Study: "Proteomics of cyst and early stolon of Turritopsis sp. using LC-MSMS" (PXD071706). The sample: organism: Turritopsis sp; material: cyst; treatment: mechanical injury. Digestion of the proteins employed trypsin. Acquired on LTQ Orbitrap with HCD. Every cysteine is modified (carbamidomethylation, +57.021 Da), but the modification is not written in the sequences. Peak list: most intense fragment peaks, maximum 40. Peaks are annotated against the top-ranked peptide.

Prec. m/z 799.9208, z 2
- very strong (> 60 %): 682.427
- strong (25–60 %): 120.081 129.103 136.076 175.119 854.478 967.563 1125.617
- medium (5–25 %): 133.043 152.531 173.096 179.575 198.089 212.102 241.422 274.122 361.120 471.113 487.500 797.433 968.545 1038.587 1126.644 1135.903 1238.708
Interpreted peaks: y1 at 175.119, y6 at 682.427, y8 at 854.478, y9 at 967.563, y10 at 1038.587, y11 at 1125.617, y12 at 1238.708, b3 at 361.120, CL internal at 274.122, immonium C(cam) at 133.043
What it could be: {"AECLSAIGDPSPLIR": "99%"}
Mods: only the fixed ones; Chemical formula: C68H115N19O23S; Theoretical neutral mass: 1597.8134 Da; Precursor mass error: +8.5 ppm; Intensity explained: 56%; Cleavages seen: 7 of 14; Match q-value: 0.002